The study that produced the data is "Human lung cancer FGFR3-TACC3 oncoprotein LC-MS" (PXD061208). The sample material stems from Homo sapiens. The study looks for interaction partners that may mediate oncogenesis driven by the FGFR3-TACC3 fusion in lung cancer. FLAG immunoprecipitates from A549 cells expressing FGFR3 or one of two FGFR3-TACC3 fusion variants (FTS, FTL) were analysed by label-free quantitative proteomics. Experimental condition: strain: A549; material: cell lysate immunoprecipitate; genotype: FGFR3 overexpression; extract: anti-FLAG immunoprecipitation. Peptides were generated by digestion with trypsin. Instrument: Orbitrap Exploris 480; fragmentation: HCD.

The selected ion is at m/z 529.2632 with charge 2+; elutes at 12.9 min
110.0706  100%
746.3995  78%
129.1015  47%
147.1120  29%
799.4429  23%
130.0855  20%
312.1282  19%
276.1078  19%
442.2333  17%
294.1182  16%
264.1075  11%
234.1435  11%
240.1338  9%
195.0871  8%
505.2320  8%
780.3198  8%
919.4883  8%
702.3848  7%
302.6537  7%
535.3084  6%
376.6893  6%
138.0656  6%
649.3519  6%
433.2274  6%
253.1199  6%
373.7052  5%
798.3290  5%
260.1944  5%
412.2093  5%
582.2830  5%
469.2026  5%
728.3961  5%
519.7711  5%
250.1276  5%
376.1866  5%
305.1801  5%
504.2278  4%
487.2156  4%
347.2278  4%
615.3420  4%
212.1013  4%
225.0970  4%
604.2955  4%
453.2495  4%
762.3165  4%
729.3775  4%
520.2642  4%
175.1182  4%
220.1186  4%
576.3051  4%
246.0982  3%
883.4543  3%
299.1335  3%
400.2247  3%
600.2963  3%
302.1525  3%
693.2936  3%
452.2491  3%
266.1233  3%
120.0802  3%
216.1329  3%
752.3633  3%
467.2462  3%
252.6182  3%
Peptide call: SSHPNSTSLK - almost certain
Chemical formula: C43H72N14O17 | Calculated monoisotopic mass: 1056.5200 Da | Mass error: -7.7 ppm | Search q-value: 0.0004 | Termini: one end was not made by the enzyme | Residues whose order the peaks leave open: S6-T7
Annotated peaks: 147.11 y1 | 260.19 y2 | 347.23 y3 | 535.31 y5 | 649.35 y6 | 746.40 y7 | 373.71 y7^2 | 883.45 y8 | 442.23 y8^2 | 312.13 b3 | 798.33 b8 | 129.10 y1-H2O | 130.09 y1-NH3 | 728.40 y7-H2O | 729.38 y7-NH3 | 433.23 y8-H2O^2 | 294.12 b3-H2O | 693.29 b7-H2O | 780.32 b8-H2O | 520.26 prec-H2O^2 | 212.10 int(PN) | 225.10 int(SH) | 299.13 int(PNS) | 487.22 int(PNSTS) | 600.30 int(PNSTSL) | 110.07 Imm-H